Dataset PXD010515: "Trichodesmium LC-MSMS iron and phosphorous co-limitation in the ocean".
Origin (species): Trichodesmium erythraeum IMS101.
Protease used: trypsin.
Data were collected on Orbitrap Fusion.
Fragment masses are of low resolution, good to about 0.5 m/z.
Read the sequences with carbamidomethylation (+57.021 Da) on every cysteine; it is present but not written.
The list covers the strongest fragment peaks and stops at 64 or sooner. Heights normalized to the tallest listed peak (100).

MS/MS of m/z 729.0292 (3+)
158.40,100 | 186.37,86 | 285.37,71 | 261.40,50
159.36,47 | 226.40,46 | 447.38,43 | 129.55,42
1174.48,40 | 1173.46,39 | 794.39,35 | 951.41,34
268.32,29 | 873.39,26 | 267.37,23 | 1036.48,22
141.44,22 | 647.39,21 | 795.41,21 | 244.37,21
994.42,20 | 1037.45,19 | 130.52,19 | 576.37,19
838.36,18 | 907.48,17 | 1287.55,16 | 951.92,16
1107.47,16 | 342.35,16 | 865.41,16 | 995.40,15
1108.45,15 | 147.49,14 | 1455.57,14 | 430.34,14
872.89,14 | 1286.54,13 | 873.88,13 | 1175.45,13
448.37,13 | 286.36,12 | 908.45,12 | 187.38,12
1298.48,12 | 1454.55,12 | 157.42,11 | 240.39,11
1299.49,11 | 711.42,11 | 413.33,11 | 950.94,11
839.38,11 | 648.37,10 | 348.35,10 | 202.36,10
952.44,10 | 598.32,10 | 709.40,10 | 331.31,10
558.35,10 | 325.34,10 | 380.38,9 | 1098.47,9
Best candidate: NAVGVSNEQLHEIFAEWNK - 99%
Modified residues: none
Backbone bonds with an ion: 12 of 18
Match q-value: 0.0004
Neutral mass: 2184.066 Da
Order taken from the database: N1-A2, S6-Q9, H11-E12, N18-K19
Ions assigned:
a2 158.40
b2 186.37
y2 261.40
b3 285.37
b4-NH3 325.34
b4 342.35
a5 413.33
y3-NH3 430.34
y3 447.38
y3+i 448.37
y4-H2O 558.35
y4 576.37
y5 647.39
y5+i 648.37
y6 794.39
y6+i 795.41
y14(2+) 873.39
y7 907.48
y7+i 908.45
y16(2+) 951.41
y8 or y18(2+) 1036.48
y9 1173.46
y10 1286.54